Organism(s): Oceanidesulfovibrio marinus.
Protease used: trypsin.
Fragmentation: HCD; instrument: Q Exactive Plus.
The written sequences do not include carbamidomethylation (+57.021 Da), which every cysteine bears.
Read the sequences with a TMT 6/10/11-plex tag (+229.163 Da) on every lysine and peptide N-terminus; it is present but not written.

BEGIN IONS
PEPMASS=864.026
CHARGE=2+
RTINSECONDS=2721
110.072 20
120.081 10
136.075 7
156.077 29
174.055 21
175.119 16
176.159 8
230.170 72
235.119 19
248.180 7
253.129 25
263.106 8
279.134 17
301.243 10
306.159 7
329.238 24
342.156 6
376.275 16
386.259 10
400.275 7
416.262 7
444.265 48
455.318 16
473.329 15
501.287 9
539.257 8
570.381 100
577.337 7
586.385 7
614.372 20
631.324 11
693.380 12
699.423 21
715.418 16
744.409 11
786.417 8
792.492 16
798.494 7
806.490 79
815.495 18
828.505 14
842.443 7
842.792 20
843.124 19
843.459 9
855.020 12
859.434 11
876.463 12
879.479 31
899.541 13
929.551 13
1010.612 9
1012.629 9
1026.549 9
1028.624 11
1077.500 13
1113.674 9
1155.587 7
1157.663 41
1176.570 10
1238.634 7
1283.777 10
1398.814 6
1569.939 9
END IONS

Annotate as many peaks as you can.
473.329 y2 +KP
570.381 y3 +P
699.423 y4 +E
798.494 y5 +V
899.541 y6 +T
1012.629 y7 +L
1113.674 y8 +T
1283.777 y10 +GL
1398.814 y11 +D
329.238 b1 +V
444.265 b2 +D
501.287 b3 +G
614.372 b4 +L
715.418 b5 +T
828.505 b6 +L
929.551 b7 +T
1028.624 b8 +V
1157.663 b9 +E
806.490 b11^2 +PK
455.318 y2-H2O
1010.612 b8-H2O
301.243 a1
855.020 precursor-H2O^2
230.170 cleaved tag

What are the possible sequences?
{"VDGLTLTVEPKP": 0.99}

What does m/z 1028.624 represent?
At m/z 1028.624 the ion is b8, which denotes the first 8 residues (VDGLTLTV), charge 1+.

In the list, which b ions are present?
b1, b2, b3, b4, b5, b6, b7, b8, b9 and b11.